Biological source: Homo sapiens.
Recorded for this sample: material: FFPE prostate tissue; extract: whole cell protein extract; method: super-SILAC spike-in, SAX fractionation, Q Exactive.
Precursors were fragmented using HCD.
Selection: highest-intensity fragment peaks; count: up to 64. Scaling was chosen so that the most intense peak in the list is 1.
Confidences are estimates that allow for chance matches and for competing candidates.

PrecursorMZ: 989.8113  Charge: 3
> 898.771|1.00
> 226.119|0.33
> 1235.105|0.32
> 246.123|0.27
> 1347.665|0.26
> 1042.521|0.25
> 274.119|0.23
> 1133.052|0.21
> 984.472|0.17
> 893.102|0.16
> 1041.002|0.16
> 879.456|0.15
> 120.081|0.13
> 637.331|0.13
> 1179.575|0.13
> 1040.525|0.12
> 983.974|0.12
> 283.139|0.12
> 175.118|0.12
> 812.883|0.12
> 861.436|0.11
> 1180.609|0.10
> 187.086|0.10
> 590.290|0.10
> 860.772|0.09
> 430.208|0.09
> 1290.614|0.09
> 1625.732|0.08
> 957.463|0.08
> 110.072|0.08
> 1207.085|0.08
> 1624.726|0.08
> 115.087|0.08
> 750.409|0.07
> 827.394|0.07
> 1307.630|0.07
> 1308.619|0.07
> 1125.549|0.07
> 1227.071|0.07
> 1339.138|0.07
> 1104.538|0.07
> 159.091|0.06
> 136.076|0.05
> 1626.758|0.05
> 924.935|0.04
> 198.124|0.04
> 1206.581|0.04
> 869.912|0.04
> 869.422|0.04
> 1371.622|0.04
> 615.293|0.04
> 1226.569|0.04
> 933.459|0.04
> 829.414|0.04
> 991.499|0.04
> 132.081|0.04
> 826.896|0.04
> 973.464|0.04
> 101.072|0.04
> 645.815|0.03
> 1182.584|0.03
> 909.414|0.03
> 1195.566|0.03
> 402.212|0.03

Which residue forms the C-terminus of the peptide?
R (arginine).

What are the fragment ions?
y1+ +R at 175.118; y5+ at 637.331; y6+ +L at 750.409; y7+ +E at 879.456; y8+ +Y at 1042.521; y9+ +H at 1179.575; y9++ at 590.290; y10+ +Q at 1307.630; y13+ +GME at 1624.726; y13++ at 812.883; y14++ +L at 869.422; y15++ +Q at 933.459; y16++ +T at 983.974; y17++ +L at 1040.525; y18++ +Q at 1104.538; y19++ +G at 1133.052; y20++ +F at 1206.581; y21++ +G at 1235.105; y23++ +PQ at 1347.665; y23+++ at 898.771; b2+ +SW at 274.119; y7-H2O+ at 861.436; y10-NH3+ at 1290.614; y10-NH3++ at 645.815; y15-NH3++ at 924.935; y21-NH3++ at 1226.569; y23-NH3++ at 1339.138; b9-NH3+ at 984.472; a2+ at 246.123; internal-PQ-CO at 198.124; internal-PQ at 226.119; internal-PQG at 283.139; internal-PQGF at 430.208; internal-PQGFGQ at 615.293; imm Q at 101.072; imm H at 110.072; imm F at 120.081; imm Y at 136.076; imm W at 159.091; y20++ 13C at 1207.085; y21-NH3++ 13C at 1227.071; y13+ 13C at 1625.732

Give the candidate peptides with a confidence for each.
SWPQGFGQLTQLGMEQHYELGEYIR
Certainty: 99%